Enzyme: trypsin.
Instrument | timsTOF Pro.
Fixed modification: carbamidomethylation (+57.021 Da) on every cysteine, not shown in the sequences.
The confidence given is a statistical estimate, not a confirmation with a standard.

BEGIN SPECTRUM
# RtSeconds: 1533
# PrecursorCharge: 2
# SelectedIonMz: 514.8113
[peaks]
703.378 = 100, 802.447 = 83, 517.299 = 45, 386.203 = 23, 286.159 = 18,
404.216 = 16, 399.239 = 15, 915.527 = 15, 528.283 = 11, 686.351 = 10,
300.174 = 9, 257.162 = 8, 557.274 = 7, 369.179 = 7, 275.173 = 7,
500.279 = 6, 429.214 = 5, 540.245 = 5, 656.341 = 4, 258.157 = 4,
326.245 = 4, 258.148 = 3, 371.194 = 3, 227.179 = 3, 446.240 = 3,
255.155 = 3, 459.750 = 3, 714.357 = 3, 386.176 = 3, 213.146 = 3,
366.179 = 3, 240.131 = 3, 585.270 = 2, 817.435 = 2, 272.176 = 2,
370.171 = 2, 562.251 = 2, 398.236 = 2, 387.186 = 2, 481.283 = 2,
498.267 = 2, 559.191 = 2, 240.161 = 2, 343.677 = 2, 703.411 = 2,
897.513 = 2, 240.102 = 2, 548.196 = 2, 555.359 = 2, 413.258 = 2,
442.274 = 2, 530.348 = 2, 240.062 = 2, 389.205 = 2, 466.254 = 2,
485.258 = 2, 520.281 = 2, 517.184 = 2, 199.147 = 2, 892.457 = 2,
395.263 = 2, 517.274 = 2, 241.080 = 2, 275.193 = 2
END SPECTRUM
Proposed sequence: LLVWLEQK
ID confidence: confident
Modified residues: none | Formula: C50H81N11O12 | Monoisotopic mass: 1027.6066 Da | Bonds covered: 6 of 7 | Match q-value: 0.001 | Precursor neutral mass: 1027.608 Da
Matched peaks: y5 (703.378); y6 (802.447); y4 (517.299); y3-18 (386.203); y3 (404.216); internal LVW (399.239); y7 (915.527); internal VWLE (528.283); y5-17 (686.351); internal WL (300.174); y2-18 (257.162); internal WLEQ (557.274); y2 (275.173); y4-17 (500.279); internal WLE (429.214); b3 (326.245); y2-17 (258.148); internal LEQ (371.194); b2 (227.179); internal WL-28 (272.176); y3-17 (387.186); y5-17^2 (343.677); y7-18 (897.513)